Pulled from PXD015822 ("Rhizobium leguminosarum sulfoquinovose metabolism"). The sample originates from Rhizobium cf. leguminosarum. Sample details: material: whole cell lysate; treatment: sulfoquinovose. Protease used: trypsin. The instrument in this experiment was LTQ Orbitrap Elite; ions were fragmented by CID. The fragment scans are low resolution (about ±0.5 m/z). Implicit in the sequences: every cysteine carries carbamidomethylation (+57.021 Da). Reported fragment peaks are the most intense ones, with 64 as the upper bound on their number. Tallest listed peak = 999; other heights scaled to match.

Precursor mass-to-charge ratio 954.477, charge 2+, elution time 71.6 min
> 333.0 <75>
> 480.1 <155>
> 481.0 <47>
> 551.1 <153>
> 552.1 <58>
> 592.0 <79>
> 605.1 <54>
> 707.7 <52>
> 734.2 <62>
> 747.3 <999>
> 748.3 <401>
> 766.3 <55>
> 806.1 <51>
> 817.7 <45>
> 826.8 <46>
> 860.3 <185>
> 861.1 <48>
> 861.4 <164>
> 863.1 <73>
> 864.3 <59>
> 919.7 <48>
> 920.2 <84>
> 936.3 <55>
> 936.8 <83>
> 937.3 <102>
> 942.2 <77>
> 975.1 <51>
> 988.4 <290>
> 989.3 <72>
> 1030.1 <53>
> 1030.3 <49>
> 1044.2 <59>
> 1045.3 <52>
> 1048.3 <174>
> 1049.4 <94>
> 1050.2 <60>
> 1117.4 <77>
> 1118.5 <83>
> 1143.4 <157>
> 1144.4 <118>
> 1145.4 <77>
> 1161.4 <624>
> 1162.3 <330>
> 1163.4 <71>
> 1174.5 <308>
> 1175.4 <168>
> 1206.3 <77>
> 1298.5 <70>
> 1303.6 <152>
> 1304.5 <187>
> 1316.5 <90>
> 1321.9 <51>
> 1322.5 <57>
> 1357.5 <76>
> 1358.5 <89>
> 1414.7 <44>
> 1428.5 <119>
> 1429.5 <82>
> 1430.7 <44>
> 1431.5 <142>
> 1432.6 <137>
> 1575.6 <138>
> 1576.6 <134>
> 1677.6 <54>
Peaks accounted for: 333.0 = y3+ +TGR; 480.1 = y4+ +F; 551.1 = y5+ +A; 747.3 = y7+ +PV; 860.3 = y8+ +L; 988.4 = y9+ +Q; 1117.4 = y10+ +E; 1174.5 = y11+ +G; 1303.6 = y12+ +E; 1431.5 = y13+ +Q; 605.1 = b5+; 734.2 = b6+ +E; 920.2 = b8+ +GE; 1048.3 = b9+ +Q; 1161.4 = b10+ +L; 1357.5 = b12+ +PV; 1428.5 = b13+ +A; 1575.6 = b14+ +F; 1414.7 = y13-NH3+; 1030.3 = b9-H2O+; 1143.4 = b10-H2O+; 481.0 = y4+ isotope; 552.1 = y5+ isotope; 748.3 = y7+ isotope; 989.3 = y9+ isotope; 1049.4 = b9+ isotope; 1162.3 = b10+ isotope; 1175.4 = y11+ isotope; 1429.5 = b13+ isotope; 1432.6 = y13+ isotope; 1576.6 = b14+ isotope
Proposed sequence: FTEVQEGEQLPVAFTGR
Match confidence: very high
Mods: none | Chemical formula: C85H130N22O28 | Intensity explained: 70% | Order not fixed by the main ion series: F1-V4, P11-V12, T15-R17